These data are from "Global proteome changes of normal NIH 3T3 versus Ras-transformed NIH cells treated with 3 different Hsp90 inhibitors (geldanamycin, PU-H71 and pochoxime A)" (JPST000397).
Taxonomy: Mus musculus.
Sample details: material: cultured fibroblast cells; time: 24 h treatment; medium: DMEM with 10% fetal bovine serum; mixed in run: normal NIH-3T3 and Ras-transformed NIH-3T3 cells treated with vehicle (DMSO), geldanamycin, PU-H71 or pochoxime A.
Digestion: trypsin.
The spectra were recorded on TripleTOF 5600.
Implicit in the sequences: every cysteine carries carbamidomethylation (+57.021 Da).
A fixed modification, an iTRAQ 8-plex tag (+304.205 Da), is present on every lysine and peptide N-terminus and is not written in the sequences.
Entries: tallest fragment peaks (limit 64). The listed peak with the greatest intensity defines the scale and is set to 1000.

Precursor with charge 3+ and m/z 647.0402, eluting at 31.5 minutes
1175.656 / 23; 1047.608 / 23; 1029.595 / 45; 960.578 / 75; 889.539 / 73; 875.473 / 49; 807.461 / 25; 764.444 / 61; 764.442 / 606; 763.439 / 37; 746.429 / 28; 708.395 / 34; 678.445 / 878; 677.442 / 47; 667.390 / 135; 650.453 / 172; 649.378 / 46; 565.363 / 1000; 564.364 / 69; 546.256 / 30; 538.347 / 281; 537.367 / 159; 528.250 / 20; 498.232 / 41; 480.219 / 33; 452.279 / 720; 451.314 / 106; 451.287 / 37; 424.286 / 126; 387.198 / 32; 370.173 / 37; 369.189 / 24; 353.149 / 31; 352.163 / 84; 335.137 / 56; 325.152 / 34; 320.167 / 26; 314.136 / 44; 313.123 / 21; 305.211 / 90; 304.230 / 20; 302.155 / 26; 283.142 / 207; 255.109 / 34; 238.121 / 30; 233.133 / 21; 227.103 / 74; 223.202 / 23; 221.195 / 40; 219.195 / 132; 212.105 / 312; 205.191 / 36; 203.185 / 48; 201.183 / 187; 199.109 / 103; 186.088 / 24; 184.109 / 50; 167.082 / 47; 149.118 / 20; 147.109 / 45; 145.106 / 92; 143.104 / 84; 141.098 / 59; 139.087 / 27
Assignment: FLIPNASQPESK (confidence 0.99)
Calculated mass: 1938.1036 Da; Precursor mass error: -2.5 ppm; Share of listed intensity explained: 59%; Bond coverage: 10 of 11; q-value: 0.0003
Assigned peaks: 186.088 (NA internal) | 227.103 (PE internal) | 305.211 (cleaved tag) | 370.173 (PNAS internal) | 424.286 (a1) | 451.314 (y1) | 452.279 (b1) | 537.367 (a2) | 538.347 (y2) | 565.363 (b2) | 649.378 (y3-H2O) | 650.453 (a3) | 667.390 (y3) | 678.445 (b3) | 746.429 (y4-H2O) | 764.444 (y4) | 875.473 (y5-NH3) | 889.539 (b5) | 960.578 (b6) | 1029.595 (b7-H2O) | 1047.608 (b7) | 1175.656 (b8)